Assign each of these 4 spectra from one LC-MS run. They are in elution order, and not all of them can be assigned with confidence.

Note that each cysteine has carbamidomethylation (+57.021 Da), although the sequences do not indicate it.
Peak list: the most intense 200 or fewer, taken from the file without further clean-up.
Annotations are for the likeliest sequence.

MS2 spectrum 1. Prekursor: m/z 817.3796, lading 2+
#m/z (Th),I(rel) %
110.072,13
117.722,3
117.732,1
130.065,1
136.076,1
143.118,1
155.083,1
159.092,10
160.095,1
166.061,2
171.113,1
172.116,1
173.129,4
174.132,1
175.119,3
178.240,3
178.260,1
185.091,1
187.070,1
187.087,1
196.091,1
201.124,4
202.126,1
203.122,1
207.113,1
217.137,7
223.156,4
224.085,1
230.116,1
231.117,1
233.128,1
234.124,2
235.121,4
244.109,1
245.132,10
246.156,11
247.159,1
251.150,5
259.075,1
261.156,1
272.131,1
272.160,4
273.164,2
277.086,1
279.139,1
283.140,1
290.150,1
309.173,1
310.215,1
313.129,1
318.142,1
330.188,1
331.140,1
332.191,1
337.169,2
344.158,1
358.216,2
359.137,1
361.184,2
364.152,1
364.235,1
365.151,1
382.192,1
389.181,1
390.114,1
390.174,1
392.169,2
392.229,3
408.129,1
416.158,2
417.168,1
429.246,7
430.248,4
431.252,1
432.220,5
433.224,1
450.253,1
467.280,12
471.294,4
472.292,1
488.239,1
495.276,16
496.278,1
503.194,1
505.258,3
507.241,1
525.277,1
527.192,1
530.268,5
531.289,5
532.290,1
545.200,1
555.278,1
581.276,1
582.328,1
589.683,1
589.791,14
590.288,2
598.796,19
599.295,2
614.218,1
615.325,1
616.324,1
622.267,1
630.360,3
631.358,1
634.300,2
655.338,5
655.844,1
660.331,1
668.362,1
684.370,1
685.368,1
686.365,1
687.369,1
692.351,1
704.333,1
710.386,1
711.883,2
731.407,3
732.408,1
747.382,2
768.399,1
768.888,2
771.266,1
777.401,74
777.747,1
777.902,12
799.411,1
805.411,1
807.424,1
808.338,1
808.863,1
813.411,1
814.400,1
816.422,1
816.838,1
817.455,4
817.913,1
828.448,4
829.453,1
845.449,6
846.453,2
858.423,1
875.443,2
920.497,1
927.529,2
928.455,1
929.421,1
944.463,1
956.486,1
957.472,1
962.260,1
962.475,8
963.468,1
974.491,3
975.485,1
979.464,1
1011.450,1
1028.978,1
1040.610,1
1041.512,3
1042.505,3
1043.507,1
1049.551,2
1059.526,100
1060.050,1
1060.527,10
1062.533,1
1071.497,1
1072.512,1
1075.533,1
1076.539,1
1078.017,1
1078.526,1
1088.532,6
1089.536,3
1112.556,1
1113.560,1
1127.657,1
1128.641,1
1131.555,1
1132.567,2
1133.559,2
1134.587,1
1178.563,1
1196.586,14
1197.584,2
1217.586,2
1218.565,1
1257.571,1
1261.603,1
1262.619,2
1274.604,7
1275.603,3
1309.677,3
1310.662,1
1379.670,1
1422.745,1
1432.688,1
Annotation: -
Sequence: none found

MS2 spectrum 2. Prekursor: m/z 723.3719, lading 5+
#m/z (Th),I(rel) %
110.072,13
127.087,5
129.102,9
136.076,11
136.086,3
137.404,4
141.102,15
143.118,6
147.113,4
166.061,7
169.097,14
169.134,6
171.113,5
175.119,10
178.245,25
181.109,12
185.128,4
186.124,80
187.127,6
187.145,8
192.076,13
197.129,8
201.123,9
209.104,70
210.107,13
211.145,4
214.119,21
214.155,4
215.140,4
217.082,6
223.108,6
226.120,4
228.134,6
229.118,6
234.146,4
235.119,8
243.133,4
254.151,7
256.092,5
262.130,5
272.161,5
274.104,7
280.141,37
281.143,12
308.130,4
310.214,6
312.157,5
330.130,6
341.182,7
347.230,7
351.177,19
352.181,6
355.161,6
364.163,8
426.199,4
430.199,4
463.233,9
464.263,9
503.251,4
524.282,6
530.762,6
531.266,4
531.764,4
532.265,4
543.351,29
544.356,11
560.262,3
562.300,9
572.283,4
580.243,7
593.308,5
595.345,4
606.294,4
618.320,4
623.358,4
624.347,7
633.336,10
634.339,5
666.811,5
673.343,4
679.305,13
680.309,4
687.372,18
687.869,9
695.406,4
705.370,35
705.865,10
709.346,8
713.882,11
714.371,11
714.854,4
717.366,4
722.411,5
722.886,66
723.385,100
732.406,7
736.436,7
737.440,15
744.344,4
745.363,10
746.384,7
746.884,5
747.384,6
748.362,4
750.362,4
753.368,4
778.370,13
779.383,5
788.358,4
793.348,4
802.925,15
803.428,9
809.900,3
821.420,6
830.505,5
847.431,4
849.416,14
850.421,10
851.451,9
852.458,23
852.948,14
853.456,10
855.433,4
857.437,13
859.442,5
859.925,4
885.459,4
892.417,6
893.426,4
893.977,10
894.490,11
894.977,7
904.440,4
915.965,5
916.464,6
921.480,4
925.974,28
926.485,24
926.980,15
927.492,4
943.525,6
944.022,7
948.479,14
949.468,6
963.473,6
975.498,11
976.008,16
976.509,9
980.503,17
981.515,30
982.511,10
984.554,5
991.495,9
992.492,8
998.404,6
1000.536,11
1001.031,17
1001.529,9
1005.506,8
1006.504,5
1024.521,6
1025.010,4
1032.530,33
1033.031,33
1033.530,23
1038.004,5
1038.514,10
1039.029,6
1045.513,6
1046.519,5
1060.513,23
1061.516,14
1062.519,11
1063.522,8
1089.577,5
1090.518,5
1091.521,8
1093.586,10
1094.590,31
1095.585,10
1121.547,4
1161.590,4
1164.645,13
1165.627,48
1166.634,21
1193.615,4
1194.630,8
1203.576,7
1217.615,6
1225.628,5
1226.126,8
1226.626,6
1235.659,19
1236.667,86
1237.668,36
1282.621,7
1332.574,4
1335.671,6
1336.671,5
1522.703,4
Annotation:
147.11  y1
234.15  y2
347.23  y3
543.35  y5
737.44  y7
1335.67  y12
746.38  y13++
802.93  y14++
852.46  y15++
925.97  y16++
975.50  y17++
1032.53  y18++
1225.63  y22++
214.12  b2
430.20  b4
793.35  b7
892.42  b8
991.50  b9
1161.59  b11
129.10  y1-H2O
215.14  y4-NH3++
893.98  y16-CH4SO++
1000.54  y18-CH4SO++
186.12  a2
228.13  int. AVG
256.09  int. GDT-H2O
274.10  int. GDT
310.21  int. PVL
364.16  int. PHE
463.23  int. PHEV
562.30  int. PHEVV
633.34  int. PHEVVA
110.07  Imm-H
187.13  a2 isotope
544.36  y5 isotope
634.34  int. PHEVVA isotope
746.88  y13++ isotope
747.38  y13++ 2nd isotope
803.43  y14++ isotope
893.43  b8 isotope
976.01  y17++ isotope
976.51  y17++ 2nd isotope
992.49  b9 isotope
1001.03  y18-CH4SO++ isotope
1001.53  y18-CH4SO++ 2nd isotope
1033.03  y18++ isotope
1033.53  y18++ 2nd isotope
1226.13  y22++ isotope
1226.63  y22++ 2nd isotope
1336.67  y12 isotope
Sequence: NVTDPHEVVAVGDTINVM(+15.99)VLRPENEEGHPVLSK with an M+2 precursor (prob. 90%)

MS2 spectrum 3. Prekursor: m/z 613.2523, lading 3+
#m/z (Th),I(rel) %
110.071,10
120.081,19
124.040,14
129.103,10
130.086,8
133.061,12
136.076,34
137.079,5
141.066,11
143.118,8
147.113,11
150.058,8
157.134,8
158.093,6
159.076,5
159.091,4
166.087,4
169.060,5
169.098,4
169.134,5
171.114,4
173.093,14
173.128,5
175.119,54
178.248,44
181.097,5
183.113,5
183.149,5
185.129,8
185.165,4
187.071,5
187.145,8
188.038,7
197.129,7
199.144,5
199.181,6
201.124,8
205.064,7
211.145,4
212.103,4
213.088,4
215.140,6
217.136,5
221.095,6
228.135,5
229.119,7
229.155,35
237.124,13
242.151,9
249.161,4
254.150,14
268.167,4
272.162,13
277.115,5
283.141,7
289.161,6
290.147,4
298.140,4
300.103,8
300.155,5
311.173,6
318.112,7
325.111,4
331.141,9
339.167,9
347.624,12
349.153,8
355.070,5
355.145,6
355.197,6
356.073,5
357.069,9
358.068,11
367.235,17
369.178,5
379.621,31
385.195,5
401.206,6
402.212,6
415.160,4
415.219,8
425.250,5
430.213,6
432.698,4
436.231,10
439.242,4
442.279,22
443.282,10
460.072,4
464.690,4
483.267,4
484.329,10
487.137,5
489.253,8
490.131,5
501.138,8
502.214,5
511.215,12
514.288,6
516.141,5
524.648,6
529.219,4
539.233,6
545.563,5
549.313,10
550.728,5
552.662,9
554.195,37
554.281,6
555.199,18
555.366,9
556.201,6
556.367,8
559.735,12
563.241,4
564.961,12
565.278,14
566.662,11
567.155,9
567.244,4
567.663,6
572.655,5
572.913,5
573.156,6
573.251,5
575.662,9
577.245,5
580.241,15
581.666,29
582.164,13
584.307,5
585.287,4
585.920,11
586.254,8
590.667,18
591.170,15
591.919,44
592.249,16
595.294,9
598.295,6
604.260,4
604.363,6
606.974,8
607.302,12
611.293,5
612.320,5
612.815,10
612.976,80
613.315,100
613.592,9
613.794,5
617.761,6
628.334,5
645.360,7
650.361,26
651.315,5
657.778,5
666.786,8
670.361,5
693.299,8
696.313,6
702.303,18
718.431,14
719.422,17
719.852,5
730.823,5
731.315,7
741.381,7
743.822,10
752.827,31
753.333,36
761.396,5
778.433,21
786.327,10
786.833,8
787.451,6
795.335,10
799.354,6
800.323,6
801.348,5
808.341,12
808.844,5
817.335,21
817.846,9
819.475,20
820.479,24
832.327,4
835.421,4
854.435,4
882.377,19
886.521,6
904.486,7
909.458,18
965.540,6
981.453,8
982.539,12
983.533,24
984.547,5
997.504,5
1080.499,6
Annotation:
175.12  y1
290.15  y2
565.28  y4
283.14  y4++
696.31  y5
753.33  y6
882.38  y7
981.45  y8
1080.50  y9
666.79  y11++
702.30  y12++
752.83  y13++
817.34  y14++
205.06  b2
158.09  y1-NH3
657.78  y11-H2O++
693.30  y12-H2O++
743.82  y13-H2O++
808.34  y14-H2O++
141.07  b2-CH4SO
591.92  p-CH4SO+++
254.15  int. TAV-H2O
272.16  int. TAV
300.10  int. EGM-H2O
318.11  int. EGM
401.21  int. ETAV
120.08  Imm-F
592.25  p-CH4SO+++ isotope
808.84  y14-H2O++ isotope
Sequence: GM(+15.99)ETAVDVVEGMQFDR, carrying a calcium ion in place of two protons (+37.947 Da) at an undetermined site (prob. 90%)

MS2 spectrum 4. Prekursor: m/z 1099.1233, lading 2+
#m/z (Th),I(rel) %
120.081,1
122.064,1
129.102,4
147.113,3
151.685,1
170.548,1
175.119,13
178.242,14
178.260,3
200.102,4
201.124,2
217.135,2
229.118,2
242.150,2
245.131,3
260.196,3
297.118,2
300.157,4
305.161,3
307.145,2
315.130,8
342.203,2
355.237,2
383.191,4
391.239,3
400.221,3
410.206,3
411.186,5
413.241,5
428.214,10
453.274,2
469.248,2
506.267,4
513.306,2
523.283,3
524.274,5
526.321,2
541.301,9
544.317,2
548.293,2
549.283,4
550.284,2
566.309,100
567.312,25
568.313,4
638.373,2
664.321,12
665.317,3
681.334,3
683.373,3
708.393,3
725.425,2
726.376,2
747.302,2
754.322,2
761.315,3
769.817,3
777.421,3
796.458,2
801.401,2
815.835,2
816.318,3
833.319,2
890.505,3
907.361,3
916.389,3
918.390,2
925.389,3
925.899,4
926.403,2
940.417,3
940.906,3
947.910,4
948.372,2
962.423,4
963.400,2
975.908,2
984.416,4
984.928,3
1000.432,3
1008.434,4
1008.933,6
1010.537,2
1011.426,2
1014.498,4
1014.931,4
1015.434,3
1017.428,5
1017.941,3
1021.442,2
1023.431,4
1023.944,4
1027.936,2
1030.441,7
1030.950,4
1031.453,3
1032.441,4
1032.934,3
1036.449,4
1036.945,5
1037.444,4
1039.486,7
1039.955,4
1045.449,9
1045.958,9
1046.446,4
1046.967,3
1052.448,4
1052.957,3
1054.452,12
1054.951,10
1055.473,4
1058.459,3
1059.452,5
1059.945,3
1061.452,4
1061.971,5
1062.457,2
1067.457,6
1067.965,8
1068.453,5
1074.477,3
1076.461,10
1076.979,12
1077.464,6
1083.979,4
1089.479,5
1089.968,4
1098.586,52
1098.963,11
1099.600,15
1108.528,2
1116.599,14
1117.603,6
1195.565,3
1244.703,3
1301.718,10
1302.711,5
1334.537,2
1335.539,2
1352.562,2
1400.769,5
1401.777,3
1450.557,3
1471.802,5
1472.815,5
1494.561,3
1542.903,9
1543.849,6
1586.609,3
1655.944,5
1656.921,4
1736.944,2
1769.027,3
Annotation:
147.11  y1
260.20  y2
391.24  y3
506.27  y4
777.42  y7
890.51  y8
1116.60  y10
1244.70  y11
1301.72  y12
1400.77  y13
1655.94  y16
1769.03  y17
200.10  b2
315.13  b3
428.21  b4
541.30  b5
725.43  b7
796.46  b8
129.10  y1-H2O
297.12  b3-H2O
410.21  b4-H2O
411.19  b4-NH3
523.28  b5-H2O
524.27  b5-NH3
708.39  b7-NH3
400.22  a4
513.31  a5
242.15  int. AAV
300.16  int. ADI
342.20  int. DIL
355.24  int. IAAV
413.24  int. ADIL
453.27  int. PELI
1117.60  y10 isotope
1302.71  y12 isotope
1401.78  y13 isotope
Sequence: QADILIAAVGKPELITGDMIK with an M+1 precursor (prob. 99%)

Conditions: Derived from Moorella thermoacetica ATCC 39073. Sample details: strain: ATCC 39073. Enzymatic digestion was performed using trypsin. The instrument was Orbitrap Fusion Lumos, and the fragmentation method was HCD.